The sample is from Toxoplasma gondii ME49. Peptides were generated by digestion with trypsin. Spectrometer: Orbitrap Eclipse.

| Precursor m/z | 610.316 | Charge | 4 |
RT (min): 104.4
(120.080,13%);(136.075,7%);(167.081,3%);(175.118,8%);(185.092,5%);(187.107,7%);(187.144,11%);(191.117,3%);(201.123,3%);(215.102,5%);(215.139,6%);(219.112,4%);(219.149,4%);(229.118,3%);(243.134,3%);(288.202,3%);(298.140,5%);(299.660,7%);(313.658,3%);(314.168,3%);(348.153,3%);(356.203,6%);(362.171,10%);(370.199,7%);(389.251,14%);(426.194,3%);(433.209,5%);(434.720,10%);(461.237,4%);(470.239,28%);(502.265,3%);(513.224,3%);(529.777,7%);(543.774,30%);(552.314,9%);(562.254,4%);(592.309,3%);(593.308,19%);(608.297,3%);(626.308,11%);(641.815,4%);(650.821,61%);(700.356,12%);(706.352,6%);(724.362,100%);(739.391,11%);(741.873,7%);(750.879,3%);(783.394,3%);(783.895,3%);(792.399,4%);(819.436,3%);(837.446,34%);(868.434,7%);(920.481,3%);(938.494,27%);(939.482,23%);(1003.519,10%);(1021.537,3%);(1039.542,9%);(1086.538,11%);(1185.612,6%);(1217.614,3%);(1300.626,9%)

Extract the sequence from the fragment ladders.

The precursor at m/z 610.316 with charge 4+ has a neutral mass of 2437.235 Da.

y series (read from the C-terminus; start 19.018, water plus a proton):
y1 175.118: +156.100 = R
y2 288.202: +113.084 = L/I
y3 389.251: +101.049 = T
y4 552.314: +163.063 = Y
y6 724.362: +172.048 = a gap that could be D + G
y7 837.446: +113.084 = L/I
y8 938.494: +101.048 = T
y9 1039.542: +101.048 = T
Gap from the last y ion to MH+: 1398.70 = an open gap

b ions in order from the N-terminus, measured from a proton (1.007):
b? 426.194: +425.187 = an open gap
b? 513.224: +87.030 = S
b? 626.308: +113.084 = L/I
b? 739.391: +113.083 = L/I
b? 868.434: +129.043 = E
b? 1086.538: +218.104 = a gap that could be A + F
b? 1185.612: +99.074 = V
b? 1300.626: +115.014 = D

From b 1300.626, y 1039.542 and the neutral mass: 99.08 = V

These singly charged ions give only part of the sequence: [gap 425.187]SLLE[gap 218.104]VDVTTL[gap 172.048]YTLR. Read L as L or I.

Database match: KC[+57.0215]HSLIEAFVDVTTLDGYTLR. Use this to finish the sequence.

425.187 Da is KC[+57.0215]H, whose residues add up to 425.185.
218.104 Da is AF, whose residues add up to 218.106.
172.048 Da is DG, whose residues add up to 172.048.
Peptide mass: 2437.231 Da (calculated).

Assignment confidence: very high
Assignments: {"175.118": "y1", "288.202": "y2", "389.251": "y3", "552.314": "y4", "724.362": "y6", "837.446": "y7", "938.494": "y8", "1039.542": "y9", "426.194": "b3", "513.224": "b4", "626.308": "b5", "313.658": "b5²⁺", "739.391": "b6", "370.199": "b6²⁺", "868.434": "b7", "434.720": "b7²⁺", "470.239": "b8²⁺", "1086.538": "b9", "543.774": "b9²⁺", "1185.612": "b10", "593.308": "b10²⁺", "1300.626": "b11", "650.821": "b11²⁺", "700.356": "b12²⁺", "750.879": "b13²⁺", "592.309": "y5-NH3", "706.352": "y6-H2O", "819.436": "y7-H2O", "920.481": "y8-H2O", "1021.537": "y9-H2O", "608.297": "b5-H2O", "461.237": "b8-H2O²⁺", "641.815": "b11-H2O²⁺", "741.873": "b13-H2O²⁺", "792.399": "b14-H2O²⁺", "187.107": "internal VD-CO", "187.144": "internal TL-CO", "191.117": "internal AF-CO", "201.123": "internal SL", "215.102": "internal VD", "215.139": "internal TL", "219.112": "internal AF", "229.118": "internal LD", "243.134": "internal IE", "348.153": "internal EAF", "362.171": "internal FVD", "433.209": "internal AFVD", "120.080": "immonium F", "136.075": "immonium Y"}